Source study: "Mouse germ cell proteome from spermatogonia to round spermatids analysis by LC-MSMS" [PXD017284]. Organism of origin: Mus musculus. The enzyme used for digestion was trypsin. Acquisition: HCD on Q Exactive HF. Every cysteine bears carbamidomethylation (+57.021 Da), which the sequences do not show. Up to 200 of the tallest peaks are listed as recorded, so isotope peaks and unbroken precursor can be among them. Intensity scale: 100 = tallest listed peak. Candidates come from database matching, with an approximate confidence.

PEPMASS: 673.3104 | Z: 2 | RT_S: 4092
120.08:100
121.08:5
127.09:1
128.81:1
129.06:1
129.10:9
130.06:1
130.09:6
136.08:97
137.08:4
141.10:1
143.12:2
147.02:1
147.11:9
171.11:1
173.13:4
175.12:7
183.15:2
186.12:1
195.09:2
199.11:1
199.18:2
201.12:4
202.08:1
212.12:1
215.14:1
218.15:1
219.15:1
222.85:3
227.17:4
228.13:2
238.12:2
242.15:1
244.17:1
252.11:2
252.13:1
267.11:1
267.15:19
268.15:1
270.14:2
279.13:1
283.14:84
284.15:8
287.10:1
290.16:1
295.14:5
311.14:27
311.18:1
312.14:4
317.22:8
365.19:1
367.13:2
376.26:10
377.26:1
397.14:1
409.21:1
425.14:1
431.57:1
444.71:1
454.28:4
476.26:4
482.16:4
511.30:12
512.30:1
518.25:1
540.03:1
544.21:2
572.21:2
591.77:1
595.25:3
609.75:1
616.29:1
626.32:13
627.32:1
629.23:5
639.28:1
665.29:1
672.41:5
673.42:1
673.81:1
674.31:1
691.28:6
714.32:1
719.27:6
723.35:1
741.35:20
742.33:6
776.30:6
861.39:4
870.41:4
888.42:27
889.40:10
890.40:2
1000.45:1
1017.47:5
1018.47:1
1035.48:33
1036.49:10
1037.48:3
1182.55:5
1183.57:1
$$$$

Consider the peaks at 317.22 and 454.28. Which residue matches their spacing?
The distance between the peaks is 137.06, which fits the residue mass of histidine (H), 137.06.

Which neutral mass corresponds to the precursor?
Neutral mass: 1344.606 Da; formula: (m/z − 1.00728) × 2.

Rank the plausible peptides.
YFFFDDGHGLK (99%)

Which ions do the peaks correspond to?
120.08 [immonium F] | 121.08 [immonium F isotope] | 129.10 [y1-H2O] | 130.09 [y1-NH3] | 136.08 [immonium Y] | 137.08 [immonium Y isotope] | 143.12 [internal GL-CO] | 147.11 [y1] | 171.11 [internal GL] | 195.09 [internal GH] | 252.11 [internal GHG] | 267.15 [internal FF-CO] | 268.15 [internal FF-CO isotope] | 283.14 [a2] | 284.15 [a2 isotope] | 295.14 [internal FF] | 311.14 [b2] | 312.14 [b2 isotope] | 317.22 [y3] | 425.14 [internal DDGH] | 444.71 [y8++] | 454.28 [y4] | 511.30 [y5] | 512.30 [y5 isotope] | 518.25 [y9++] | 626.32 [y6] | 627.32 [y6 isotope] | 741.35 [y7] | 870.41 [y8-H2O] | 888.42 [y8] | 1017.47 [y9-H2O] | 1018.47 [y9-H2O isotope] | 1035.48 [y9] | 1036.49 [y9 isotope] | 1037.48 [y9 2nd isotope] | 1182.55 [y10]

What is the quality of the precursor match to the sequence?
Error -5.7 ppm vs. calculated m/z 673.3142.

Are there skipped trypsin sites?
It has none.

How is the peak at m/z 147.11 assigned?
m/z 147.11 is identified as y1, representing the last residue (K), charge 1+.